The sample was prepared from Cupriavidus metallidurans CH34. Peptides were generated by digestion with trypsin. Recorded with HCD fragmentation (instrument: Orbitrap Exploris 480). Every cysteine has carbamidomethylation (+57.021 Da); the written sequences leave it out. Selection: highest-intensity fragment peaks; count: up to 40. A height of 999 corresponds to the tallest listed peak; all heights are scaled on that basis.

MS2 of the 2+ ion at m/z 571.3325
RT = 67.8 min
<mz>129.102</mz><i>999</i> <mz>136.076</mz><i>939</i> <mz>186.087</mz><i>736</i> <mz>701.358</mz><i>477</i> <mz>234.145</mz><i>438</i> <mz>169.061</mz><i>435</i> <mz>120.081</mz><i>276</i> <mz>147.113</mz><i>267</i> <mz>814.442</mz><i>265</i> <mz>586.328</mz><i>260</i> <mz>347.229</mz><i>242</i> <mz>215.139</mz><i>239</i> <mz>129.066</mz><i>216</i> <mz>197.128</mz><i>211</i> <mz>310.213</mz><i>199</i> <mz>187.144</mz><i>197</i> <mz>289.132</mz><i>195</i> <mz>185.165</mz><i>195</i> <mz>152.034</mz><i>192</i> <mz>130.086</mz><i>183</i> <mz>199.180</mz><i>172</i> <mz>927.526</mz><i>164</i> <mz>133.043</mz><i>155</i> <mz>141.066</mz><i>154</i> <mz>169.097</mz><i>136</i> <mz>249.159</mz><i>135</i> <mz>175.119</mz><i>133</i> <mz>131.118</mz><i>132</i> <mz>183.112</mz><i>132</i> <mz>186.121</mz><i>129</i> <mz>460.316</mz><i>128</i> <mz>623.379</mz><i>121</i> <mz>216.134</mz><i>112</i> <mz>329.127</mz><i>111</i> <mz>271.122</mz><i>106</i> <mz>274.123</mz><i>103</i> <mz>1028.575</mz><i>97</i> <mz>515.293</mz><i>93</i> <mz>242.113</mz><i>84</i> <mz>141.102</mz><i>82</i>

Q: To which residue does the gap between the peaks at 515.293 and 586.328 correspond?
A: Subtraction gives 71.035, which matches the residue mass of alanine (A) (71.037).

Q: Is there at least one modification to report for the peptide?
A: No, none.

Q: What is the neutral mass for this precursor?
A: The expression (m/z − 1.00728) × 2 evaluates to 1140.650 Da.

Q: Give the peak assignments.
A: 175.119 -> y1, 515.293 -> y5, 586.328 -> y6, 701.358 -> y7, 814.442 -> y8, 927.526 -> y9, 1028.575 -> y10, 215.139 -> b2, 197.128 -> b2-H2O, 310.213 -> b3-H2O, 187.144 -> a2

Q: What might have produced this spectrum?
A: ITLIDAATPAR (secure)